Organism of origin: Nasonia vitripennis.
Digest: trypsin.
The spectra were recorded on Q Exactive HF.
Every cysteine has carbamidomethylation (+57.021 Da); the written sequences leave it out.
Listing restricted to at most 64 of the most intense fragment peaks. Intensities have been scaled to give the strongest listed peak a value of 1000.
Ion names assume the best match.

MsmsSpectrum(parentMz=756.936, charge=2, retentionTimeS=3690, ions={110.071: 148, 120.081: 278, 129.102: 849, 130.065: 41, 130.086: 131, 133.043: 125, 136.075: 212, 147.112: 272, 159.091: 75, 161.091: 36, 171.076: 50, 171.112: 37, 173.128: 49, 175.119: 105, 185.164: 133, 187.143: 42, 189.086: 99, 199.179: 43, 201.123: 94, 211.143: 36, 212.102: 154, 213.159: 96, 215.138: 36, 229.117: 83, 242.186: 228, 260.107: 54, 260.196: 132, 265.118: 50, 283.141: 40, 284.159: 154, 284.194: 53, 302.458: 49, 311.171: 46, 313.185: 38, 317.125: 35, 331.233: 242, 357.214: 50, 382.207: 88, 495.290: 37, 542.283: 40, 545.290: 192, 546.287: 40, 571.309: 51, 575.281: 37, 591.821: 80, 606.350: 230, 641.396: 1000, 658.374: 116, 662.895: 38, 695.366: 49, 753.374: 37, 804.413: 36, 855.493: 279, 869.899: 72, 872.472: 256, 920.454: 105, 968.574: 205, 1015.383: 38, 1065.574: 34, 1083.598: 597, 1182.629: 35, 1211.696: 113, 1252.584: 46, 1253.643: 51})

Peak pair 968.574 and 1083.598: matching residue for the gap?
Spacing 115.024 -> aspartate (D), residue mass 115.027.

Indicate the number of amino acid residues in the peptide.
Number of residues: 14.

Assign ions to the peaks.
147.11,y1
260.20,y2
331.23,y3
641.40,y6
855.49,y8
968.57,y9
1083.60,y10
1211.70,y11
606.35,y11 2+
662.90,y12 2+
189.09,b2
545.29,b5
658.37,b6
872.47,b8
542.28,b10 2+
1182.63,b11
591.82,b11 2+
129.10,y1-H2O
130.09,y1-NH3
242.19,y2-H2O
171.08,b2-H2O
284.16,b3-H2O
161.09,a2
171.11,VA internal
185.16,LV-CO internal
187.14,TL-CO internal
201.12,DL-CO internal
212.10,PN internal
213.16,LV internal
215.14,TL internal
229.12,DL internal
284.19,VAL internal
311.17,PNV internal
357.21,LKD internal
382.21,PNVA internal
495.29,PNVAL internal

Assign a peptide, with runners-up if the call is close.
1) STLKDLVDPNVALK [99%]